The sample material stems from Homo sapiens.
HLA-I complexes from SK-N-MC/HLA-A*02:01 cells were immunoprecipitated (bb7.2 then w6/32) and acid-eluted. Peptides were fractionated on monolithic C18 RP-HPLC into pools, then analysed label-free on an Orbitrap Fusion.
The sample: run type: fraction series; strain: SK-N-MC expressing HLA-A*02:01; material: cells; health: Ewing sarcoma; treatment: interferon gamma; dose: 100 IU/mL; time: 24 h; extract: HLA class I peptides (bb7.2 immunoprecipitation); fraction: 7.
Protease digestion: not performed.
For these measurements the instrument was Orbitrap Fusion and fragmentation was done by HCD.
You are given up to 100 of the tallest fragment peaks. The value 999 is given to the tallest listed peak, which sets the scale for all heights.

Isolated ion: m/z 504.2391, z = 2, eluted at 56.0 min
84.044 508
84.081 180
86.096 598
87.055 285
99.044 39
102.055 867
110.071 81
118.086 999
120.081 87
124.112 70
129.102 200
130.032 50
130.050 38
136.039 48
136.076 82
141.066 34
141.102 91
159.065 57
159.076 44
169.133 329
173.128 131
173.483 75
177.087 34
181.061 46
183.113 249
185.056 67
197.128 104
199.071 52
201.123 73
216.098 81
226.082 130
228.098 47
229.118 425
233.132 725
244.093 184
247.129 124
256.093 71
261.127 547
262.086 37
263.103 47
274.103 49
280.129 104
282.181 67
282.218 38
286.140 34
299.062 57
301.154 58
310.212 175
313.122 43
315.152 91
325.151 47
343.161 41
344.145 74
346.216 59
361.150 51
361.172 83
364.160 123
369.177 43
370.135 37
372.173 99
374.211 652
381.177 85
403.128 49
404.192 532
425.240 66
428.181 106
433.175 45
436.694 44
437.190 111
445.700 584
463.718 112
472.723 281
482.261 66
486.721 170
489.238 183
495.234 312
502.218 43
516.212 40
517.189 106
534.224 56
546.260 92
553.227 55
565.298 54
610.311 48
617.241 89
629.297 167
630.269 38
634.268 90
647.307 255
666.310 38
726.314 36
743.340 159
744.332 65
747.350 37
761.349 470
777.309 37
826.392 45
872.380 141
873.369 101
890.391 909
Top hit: M(ox)LIDGTNEV [confident, 99%]
Chemical formula: C41H70N10O17S; Calculated monoisotopic mass: 1006.4641 Da; Mass error: -0.5 ppm; Explained intensity: 64%; Bonds covered: 7 of 8; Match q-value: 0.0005; Precursor neutral mass: 1006.464 Da
Assigned peaks: 84.044 (immonium E-H2O), 86.096 (immonium L/I), 87.055 (immonium N), 102.055 (immonium E), 118.086 (y1), 141.066 (int. GT-H2O), 159.076 (int. GT), 197.128 (b2-CH4SO), 216.098 (int. TN), 226.082 (int. NE-H2O), 229.118 (y2-H2O), 233.132 (a2), 244.093 (int. NE), 247.129 (y2), 256.093 (int. DGT-H2O), 261.127 (b2), 274.103 (int. DGT), 286.140 (int. IDG), 310.212 (b3-CH4SO), 343.161 (y3-H2O), 344.145 (y3-NH3), 346.216 (a3), 361.172 (y3), 374.211 (b3), 425.240 (b4-CH4SO), 482.261 (b5-CH4SO), 489.238 (b4), 495.234 (precursor-H2O^2), 502.218 (y5-NH3), 546.260 (b5), 617.241 (y6-NH3), 629.297 (b6-H2O), 634.268 (y6), 647.307 (b6), 743.340 (b7-H2O), 747.350 (y7), 761.349 (b7), 826.392 (b8-CH4SO), 872.380 (b8-H2O), 873.369 (b8-NH3), 890.391 (b8)